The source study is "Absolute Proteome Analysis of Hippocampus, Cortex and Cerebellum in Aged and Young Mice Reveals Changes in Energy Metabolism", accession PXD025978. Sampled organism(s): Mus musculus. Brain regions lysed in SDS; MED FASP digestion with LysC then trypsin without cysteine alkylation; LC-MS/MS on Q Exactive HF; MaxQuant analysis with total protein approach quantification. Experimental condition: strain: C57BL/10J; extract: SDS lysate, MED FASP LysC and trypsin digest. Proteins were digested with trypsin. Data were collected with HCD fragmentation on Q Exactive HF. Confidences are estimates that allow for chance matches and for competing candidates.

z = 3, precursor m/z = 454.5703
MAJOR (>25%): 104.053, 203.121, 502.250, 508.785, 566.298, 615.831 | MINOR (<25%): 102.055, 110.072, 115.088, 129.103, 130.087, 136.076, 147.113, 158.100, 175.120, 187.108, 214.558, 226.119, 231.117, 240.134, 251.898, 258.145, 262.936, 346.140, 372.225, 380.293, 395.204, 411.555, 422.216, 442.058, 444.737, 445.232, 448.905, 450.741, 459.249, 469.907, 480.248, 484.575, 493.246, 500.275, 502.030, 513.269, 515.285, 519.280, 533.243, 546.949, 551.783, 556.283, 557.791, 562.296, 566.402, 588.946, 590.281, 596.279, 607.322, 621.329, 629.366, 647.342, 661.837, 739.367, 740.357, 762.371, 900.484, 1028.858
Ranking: {"MVDVGGQRSERK": "99%"}
Mass error: +0.7 ppm
Matched intensity: 61%
Cleavages seen: 6 of 11
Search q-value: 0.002
Observed mass: 1360.689 Da
Assignments:
immonium E: 102.06
immonium M: 104.05
y1-H2O+: 129.10
y1-NH3+: 130.09
y1+: 147.11
a2+: 203.12
b2+: 231.12
b3+: 346.14
b8++: 422.22
y8-NH3++: 450.74
y8++: 459.25
y9-NH3++: 500.28
y9++: 508.79
y10-NH3++: 557.79
y10++: 566.30
y11-NH3++: 607.32
y11++: 615.83